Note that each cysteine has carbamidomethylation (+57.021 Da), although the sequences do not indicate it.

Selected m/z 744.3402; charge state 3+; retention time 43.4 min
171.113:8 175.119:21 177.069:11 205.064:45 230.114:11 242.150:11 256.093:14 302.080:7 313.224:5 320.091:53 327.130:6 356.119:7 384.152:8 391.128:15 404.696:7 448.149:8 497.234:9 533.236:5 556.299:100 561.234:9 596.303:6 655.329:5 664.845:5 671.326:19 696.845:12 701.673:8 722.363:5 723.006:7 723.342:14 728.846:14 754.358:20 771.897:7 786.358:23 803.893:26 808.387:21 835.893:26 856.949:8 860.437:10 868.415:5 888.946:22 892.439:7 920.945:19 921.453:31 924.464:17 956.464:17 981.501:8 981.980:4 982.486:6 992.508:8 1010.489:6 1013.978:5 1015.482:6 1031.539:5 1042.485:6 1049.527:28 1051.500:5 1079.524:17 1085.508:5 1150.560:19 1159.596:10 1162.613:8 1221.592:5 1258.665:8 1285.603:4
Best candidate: M(ox)GDAGLVDMM(diox)LGALHDPFHR (prob. 0.50); else M(ox)GDAGLVDM(diox)MLGALHDPFHR (prob. 0.40)
Localization is not certain.
Protein match: Beta-ketothiolase BktB (bktB, Q0KBP1)
Matched peaks for the first candidate:
175.119 → y1
556.299 → y4
671.326 → y5
808.387 → y6
404.696 → y6++
992.508 → y8
1049.527 → y9
1162.613 → y10
728.846 → y12++
786.358 → y13++
835.893 → y14++
892.439 → y15++
920.945 → y16++
956.464 → y17++
1013.978 → y18++
1042.485 → y19++
205.064 → b2
320.091 → b3
391.128 → b4
448.149 → b5
561.234 → b6
256.093 → b3-CH4SO
302.080 → b3-H2O
327.130 → b4-CH4SO
384.152 → b5-CH4SO
497.234 → b6-CH4SO
596.303 → b7-CH4SO
177.069 → a2
533.236 → a6
723.006 → precursor-CH4SO+++
171.113 → internal-GL
242.150 → internal-AGL
723.342 → precursor-CH4SO+++ iso1
921.453 → y16++ iso1

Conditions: Organism(s): Cupriavidus necator H16. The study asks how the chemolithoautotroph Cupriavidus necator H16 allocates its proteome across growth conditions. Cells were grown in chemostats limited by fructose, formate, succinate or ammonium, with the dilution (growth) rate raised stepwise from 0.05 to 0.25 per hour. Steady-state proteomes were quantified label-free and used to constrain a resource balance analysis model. The peptides result from digestion with trypsin. Note that the data were acquired on Q Exactive HF with HCD fragmentation.